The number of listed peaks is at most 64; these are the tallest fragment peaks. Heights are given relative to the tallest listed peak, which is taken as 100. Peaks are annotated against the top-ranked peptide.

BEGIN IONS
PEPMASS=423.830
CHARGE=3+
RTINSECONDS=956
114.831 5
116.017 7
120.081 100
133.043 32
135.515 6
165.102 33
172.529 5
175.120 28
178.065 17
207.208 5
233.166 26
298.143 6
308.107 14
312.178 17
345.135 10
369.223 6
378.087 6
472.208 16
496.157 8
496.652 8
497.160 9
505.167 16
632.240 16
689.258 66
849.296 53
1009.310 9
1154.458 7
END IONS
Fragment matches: F immonium at 120.081, y5 at 689.258, y6 at 849.296, C(cam) immonium at 133.043, y1 at 175.120, a2 at 233.166, y2 at 312.178, y4 at 632.240, y3 at 472.208, y7 2+ at 505.167, y4-NH3 2+ at 308.107, y5 2+ at 345.135, y7-NH3 2+ at 496.652
Potential peptides: {"IFC[Carbamidomethyl]C[Carbamidomethyl]GC[Carbamidomethyl]C[Carbamidomethyl]HR": "very strong, 99%"}
Modified residues: carbamidomethylation on C3, carbamidomethylation on C4, carbamidomethylation on C6 and carbamidomethylation on C7
Molecular formula: C49H76N18O14S4
Calculated mass: 1268.4671 Da
Matched intensity: 76%
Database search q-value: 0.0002
Protein match: Hepcidin (HAMP, P81172)
Measured neutral mass: 1268.468 Da

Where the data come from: Origin (species): Homo sapiens. Sample details: material: urine; method: Orbitrap Exploris 480, FAIMS 3 compensation voltages, 180 min gradient. Proteolytic enzyme: trypsin. Precursors were fragmented using HCD.